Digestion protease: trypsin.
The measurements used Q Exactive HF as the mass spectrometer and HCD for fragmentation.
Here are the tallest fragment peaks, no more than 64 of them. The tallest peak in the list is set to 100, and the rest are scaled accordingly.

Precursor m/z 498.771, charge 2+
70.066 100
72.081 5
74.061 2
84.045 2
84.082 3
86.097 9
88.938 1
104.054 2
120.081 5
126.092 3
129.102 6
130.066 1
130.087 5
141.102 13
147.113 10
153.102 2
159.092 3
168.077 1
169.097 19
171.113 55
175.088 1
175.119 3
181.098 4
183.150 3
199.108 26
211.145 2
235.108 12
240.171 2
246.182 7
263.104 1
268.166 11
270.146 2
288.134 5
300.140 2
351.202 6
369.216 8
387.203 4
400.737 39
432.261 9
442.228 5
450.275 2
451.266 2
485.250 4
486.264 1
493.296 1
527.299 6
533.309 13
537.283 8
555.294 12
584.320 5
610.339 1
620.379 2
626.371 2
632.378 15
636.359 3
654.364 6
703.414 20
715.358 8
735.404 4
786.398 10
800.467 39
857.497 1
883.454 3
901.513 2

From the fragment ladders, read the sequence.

Since the precursor at m/z 498.771 has charge 2+, its neutral mass is 995.527 Da.

The y-ion series, read from the C-terminus, with a start of 19.018 (water plus a proton):
y1 175.119: +156.101 = R
y3 485.250: +310.131 = possibly F + Y
y4 584.320: +99.070 = V
y5 715.358: +131.038 = M
y6 786.398: +71.040 = A
y7 883.454: +97.056 = P
Between the last y ion and the whole peptide (MH+): 113.08 = L/I

Together the steps give LPAMV[gap 310.131]R, with each open stretch written as its mass. L stands for leucine or isoleucine, which have the same mass.

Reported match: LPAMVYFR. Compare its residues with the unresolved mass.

YF weighs 310.132, for the gap of 310.131.
Calculated mass 995.526 Da; observed 995.527 Da.

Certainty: 99%
Matched peaks:
175.119,y1
485.250,y3
584.320,y4
715.358,y5
786.398,y6
883.454,y7
442.228,y7^2
211.145,b2
183.150,a2
300.140,int(PAM)
70.066,immonium P
72.081,immonium V
86.097,immonium L/I
104.054,immonium M
120.081,immonium F